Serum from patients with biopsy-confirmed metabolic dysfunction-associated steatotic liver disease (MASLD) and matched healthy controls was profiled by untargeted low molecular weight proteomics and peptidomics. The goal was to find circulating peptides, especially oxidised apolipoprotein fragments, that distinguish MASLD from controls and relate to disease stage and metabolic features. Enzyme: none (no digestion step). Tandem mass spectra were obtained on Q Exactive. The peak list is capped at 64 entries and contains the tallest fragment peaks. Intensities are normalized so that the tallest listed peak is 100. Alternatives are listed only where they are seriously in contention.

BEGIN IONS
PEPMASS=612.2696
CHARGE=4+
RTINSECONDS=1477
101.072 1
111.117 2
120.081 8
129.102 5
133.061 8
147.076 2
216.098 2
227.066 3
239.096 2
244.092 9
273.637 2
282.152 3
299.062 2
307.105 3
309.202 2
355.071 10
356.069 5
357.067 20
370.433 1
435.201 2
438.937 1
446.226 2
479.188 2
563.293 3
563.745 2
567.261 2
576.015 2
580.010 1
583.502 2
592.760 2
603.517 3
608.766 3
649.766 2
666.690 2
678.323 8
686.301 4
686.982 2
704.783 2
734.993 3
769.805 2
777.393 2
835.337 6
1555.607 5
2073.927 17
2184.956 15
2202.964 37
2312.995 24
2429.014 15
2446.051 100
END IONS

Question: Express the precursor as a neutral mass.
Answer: Taking the proton mass 1.00728 off the m/z and then multiplying by 4 gives 2445.049 Da.

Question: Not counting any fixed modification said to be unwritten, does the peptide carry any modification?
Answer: Yes. The peptide carries the following: carbamidomethylation on C5, carbamidomethylation on C9 and carbamidomethylation on C19.

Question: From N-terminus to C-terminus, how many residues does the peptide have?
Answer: It contains 20 residues.

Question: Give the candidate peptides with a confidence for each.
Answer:
1. DQESC[+57.0215]KGRC[+57.0215]TEGFNVDKKC[+57.0215]Q [secure]

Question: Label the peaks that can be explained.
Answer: 2446.051 = parent, 2202.964 = y18, 2312.995 = y19-H2O, 2073.927 = y17, 2184.956 = y18-H2O, 244.092 = b2, 678.323 = y5, 120.081 = immonium F, 835.337 = b14++, 307.105 = y2, 227.066 = b2-NH3, 734.993 = y18+++, 282.152 = y4++, 563.293 = y4, 704.783 = b12++, 147.076 = y1, 769.805 = b13-NH3++, 777.393 = y6, 435.201 = y3, 216.098 = a2, 273.637 = y4-NH3++, 101.072 = immonium Q